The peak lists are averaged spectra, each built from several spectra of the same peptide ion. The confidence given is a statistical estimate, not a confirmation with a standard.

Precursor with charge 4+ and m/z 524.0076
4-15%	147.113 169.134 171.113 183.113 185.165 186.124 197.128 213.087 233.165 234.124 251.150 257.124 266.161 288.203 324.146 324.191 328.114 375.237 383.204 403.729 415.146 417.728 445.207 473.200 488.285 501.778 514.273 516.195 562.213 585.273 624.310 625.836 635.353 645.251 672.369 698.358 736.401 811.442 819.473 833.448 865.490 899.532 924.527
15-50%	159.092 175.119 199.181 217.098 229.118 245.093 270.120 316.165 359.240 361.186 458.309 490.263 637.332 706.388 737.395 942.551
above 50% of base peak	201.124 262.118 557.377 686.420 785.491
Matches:
1. TPDDSFLEWHKPASVLHN [fairly confident, 90%]
PTMs: none | Monoisotopic mass: 2092.0014 Da | Explained intensity: 11% | Protein match: Bifunctional polymyxin resistance protein ArnA (arnA, P77398) | Position in protein: 202-219 | Organism: Escherichia coli | Order not shown by the fragments: T1-S5, F6-W9, P12-V15, H17-N18
Fragment annotation: Imm-W = 159.092 | a2 = 171.113 | y2 = 270.120 | y3 = 383.204 | y9++ = 501.778 | b5 = 516.195 | b6-H2O = 645.251 | y7 = 737.395 | y8 = 865.490

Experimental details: Sample origin: Escherichia coli. Tandem mass spectra were obtained by HCD.